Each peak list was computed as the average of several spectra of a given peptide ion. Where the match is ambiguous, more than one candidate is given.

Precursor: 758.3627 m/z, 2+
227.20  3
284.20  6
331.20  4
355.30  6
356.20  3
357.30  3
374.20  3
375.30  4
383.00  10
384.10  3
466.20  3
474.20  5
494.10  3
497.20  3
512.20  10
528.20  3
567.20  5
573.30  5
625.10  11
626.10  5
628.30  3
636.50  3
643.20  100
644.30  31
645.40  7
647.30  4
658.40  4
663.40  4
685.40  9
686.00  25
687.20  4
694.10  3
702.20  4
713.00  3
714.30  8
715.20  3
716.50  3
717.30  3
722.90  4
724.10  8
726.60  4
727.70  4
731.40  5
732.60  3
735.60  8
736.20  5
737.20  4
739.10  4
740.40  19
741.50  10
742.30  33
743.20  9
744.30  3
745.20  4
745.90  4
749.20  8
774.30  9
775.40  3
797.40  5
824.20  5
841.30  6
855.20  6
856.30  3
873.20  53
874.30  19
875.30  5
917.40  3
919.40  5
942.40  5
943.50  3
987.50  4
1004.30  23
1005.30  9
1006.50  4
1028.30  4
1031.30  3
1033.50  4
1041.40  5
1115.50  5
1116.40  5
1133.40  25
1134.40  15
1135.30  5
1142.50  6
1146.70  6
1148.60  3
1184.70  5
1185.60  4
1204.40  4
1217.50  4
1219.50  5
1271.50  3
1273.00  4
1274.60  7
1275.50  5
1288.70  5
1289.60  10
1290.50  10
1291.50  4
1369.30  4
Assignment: PEGVEMVMPGDNIK (very strong, 99%)
Elemental formula: C64H106N16O22S2; Share of listed intensity explained: 48%; Cleavages seen: 5 of 13
Peak annotations: 374.20 y_3 +NIK, 774.30 y_7, 1004.30 y_9 +MV, 1133.40 y_10 +E, 1289.60 y_12 +GV, 383.00 b_4, 512.20 b_5 +E, 742.30 b_7 +MV, 1142.50 b_11, 528.20 y_5-H2O, 1115.50 y_10-H2O, 1116.40 y_10-NH3, 1271.50 y_12-H2O, 494.10 b_5-H2O, 625.10 b_6-H2O, 724.10 b_7-H2O, 643.20 y_6 or b_6, 873.20 y_8 or b_8, 749.20 precursor-H2O++, 384.10 b_4 iso1, 743.20 b_7 iso1, 775.40 y_7 iso1, 1005.30 y_9 iso1, 1134.40 y_10 iso1, 1290.50 y_12 iso1

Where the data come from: In terms of species, the sample is from Escherichia coli. The spectra were recorded with CID fragmentation. Fragments were measured at unit resolution, so match them within 0.5 m/z.